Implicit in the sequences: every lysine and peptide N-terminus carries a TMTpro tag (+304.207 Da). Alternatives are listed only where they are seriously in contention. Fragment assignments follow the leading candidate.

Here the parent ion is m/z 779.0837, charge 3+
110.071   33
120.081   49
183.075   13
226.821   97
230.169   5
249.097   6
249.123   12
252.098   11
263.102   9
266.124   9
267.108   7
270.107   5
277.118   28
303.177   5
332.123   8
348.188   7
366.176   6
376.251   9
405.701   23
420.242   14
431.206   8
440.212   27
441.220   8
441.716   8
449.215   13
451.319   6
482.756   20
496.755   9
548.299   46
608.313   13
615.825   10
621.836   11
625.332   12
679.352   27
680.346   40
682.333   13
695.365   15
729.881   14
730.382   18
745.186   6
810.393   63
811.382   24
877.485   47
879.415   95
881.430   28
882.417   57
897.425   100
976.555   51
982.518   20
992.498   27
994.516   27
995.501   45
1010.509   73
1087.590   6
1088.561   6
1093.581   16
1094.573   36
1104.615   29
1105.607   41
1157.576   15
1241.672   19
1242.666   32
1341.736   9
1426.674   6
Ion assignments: 303.177: y3 +GAR | 608.313: y6 +YAA | 679.352: y7 +A | 877.485: y9 +VV | 976.555: y10 +V | 1105.607: y11 +Q[Deamidated] | 1242.666: y12 +H | 621.836: y12(2+) | 1341.736: y13 +V | 420.242: b1 +D | 810.393: b4 +FNE | 881.430: b5 +A | 994.516: b6 +L | 1093.581: b7 +V | 615.825: b8(2+) +H | 680.346: b9(2+) +Q[Deamidated] | 729.881: b10(2+) +V | 366.176: VHQ[Deamidated] internal | 110.071: H immonium | 120.081: F immonium | 730.382: b10(2+) iso1
Leading candidate: DFNEALVHQ[Deamidated]VVVAYAAGAR
Confidence in the match: fair
Close rivals: DFN[Deamidated]EALVHQVVVAYAAGAR, speculative
Localization is not certain.

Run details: The peptides result from digestion with trypsin. Acquired on Orbitrap Fusion Lumos.